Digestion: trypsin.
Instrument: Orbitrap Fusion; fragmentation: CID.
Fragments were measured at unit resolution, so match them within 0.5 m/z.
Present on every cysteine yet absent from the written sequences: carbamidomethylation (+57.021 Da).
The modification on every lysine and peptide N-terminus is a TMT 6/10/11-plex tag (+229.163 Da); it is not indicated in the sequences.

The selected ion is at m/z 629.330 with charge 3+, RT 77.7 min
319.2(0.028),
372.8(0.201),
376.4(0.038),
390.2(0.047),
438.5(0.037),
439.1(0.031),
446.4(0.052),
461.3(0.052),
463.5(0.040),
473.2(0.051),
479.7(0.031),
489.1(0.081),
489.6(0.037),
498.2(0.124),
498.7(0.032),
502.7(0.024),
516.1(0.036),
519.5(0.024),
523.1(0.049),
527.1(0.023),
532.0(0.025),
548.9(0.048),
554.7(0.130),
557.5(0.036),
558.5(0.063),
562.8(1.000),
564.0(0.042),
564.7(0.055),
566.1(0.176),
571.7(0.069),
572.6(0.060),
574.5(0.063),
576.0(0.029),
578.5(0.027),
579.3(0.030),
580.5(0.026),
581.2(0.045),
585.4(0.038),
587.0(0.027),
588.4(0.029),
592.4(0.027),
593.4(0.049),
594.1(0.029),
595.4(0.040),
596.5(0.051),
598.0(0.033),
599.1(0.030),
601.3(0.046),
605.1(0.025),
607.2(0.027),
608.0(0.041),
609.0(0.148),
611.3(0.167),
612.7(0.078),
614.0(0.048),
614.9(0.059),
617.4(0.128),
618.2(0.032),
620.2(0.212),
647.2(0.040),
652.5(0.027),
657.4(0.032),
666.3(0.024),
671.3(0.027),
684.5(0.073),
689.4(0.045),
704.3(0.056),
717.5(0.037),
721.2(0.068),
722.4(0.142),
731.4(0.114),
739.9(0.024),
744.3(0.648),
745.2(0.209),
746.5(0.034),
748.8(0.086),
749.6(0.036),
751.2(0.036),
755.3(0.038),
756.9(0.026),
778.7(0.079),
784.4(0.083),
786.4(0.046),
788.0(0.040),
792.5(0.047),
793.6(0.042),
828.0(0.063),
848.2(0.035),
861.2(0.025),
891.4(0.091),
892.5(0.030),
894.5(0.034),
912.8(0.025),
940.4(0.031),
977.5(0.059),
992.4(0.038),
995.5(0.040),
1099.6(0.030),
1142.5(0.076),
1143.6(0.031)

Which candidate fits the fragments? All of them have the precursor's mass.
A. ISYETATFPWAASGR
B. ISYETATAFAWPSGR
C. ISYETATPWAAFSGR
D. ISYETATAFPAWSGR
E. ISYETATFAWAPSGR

ISYETATFPWAASGR, choice A. Count the b and y ions that match: 15 for A, 10 for B, 11 for C, 11 for D and 13 for E.

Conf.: secure
What each peak is: 319.2 = y3, 372.8 = y7^2, 390.2 = y4, 461.3 = y5, 498.2 = b7^2, 562.8 = b8-H2O^2, 593.4 = b3, 611.3 = b9-H2O^2, 620.2 = b9^2, 722.4 = b4, 744.3 = y7, 745.2 = y7+i, 748.8 = b11^2, 784.4 = b12^2, 891.4 = y8, 892.5 = y8+i, 894.5 = b6, 992.4 = y9, 995.5 = b7, 1142.5 = b8, 1143.6 = b8+i